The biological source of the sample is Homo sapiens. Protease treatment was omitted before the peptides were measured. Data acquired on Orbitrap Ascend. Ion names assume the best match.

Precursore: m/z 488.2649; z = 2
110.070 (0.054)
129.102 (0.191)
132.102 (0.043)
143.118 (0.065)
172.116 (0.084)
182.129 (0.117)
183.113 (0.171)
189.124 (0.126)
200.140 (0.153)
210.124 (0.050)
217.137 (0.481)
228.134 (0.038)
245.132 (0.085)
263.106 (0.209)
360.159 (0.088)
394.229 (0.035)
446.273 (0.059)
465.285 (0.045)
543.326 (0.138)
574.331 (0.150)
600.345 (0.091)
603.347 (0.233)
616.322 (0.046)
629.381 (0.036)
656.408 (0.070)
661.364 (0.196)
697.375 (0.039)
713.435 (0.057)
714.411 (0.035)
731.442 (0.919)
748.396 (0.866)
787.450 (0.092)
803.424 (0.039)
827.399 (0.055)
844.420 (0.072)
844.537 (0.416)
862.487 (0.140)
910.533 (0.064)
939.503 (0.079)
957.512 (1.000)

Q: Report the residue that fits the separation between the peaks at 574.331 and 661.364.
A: The spacing comes out at 87.033. That corresponds to serine (S), residue mass 87.032.

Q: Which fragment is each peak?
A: 132.102 = y(1) | 189.124 = y(2) | 446.273 = y(4) | 574.331 = y(5) | 661.364 = y(6) | 748.396 = y(7) | 228.134 = b(2) | 844.420 = b(8) | 210.124 = b(2)-H2O | 827.399 = b(8)-NH3 | 200.140 = a(2)

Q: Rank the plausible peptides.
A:
  QVSSQRTGL (0.99)
Probable second peptide in the scan: MLKKQSAGL (2+), giving 245.132 = b(2) | 603.347 = y(6) | 629.381 = b(5) | 731.442 = y(7) | 787.450 = b(7)